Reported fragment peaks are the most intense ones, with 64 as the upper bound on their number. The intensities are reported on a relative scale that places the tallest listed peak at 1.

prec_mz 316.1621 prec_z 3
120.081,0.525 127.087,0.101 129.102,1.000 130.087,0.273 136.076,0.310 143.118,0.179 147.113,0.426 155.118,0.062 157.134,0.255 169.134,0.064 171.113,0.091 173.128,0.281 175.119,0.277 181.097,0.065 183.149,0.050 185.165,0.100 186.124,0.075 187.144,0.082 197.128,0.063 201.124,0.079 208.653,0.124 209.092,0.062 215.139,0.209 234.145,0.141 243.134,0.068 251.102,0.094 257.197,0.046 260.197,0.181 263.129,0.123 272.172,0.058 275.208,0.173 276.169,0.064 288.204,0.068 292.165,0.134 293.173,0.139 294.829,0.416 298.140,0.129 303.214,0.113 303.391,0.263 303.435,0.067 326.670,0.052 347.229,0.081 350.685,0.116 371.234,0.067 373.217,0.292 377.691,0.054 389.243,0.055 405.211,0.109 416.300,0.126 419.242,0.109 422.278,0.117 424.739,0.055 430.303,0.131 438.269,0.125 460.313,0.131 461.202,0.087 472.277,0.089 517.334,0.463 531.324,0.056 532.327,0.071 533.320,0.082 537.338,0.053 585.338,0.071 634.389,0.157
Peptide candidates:
1) M[Oxidation]VDYFKK: very strong
Chemical formula: C44H67N9O12S
Theoretical neutral mass: 945.4630 Da
Precursor error: +1.6 ppm
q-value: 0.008
Order not fixed by the main ion series: M1-V2
Ion assignments:
y(1)-H2O: 129.102
imm F: 120.081
y(1): 147.113
parent-CH4SO+++: 294.829
imm Y: 136.076
y(1)-NH3: 130.087
y(2): 275.208
y(4)++: 293.173
b(3)-CH4SO: 298.140
y(3): 422.278
y(5)++: 350.685
b(4)-CH4SO: 461.202
y(4): 585.338
y(2)-H2O: 257.197

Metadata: The peptides result from digestion with trypsin. MS/MS fragmentation: HCD.